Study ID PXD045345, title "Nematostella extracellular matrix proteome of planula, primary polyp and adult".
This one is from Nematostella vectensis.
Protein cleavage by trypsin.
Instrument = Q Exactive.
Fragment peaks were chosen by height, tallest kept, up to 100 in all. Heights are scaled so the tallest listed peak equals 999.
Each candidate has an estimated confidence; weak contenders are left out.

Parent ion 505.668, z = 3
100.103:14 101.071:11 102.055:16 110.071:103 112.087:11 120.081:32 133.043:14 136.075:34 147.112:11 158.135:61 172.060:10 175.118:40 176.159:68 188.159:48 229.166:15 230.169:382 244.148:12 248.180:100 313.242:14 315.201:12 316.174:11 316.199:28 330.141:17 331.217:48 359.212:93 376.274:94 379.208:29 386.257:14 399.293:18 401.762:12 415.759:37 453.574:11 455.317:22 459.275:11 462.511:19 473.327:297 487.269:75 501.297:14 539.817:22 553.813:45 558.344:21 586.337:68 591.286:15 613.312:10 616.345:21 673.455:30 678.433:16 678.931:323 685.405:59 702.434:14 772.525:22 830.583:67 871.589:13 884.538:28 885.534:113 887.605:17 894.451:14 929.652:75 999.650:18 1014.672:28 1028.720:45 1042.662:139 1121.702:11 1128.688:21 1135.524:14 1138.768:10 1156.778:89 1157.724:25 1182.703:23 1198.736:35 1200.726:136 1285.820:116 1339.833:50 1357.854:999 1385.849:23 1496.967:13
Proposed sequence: [+229.1629]-EQVVK[+229.1629]PK[+229.1629]
Reliability: 99%
Cleavages seen: 6 of 6; Protein: Signal transducing adapter molecule 1 (NEMVEDRAFT_v1g239962, A7RQF8)
Ions assigned: imm. Q at 101.071; imm. E at 102.055; cleaved tag at 230.169; a1 at 331.217; b1 at 359.212; y1 at 376.274; y2-H2O at 455.317; a2 at 459.275; y2 at 473.327; b2 at 487.269; a3 at 558.344; b3 at 586.337; b4 at 685.405; y3 at 830.583; y4 at 929.652; a5 at 1014.672; y5 at 1028.720; b5 at 1042.662; b6-H2O at 1121.702; y6 at 1156.778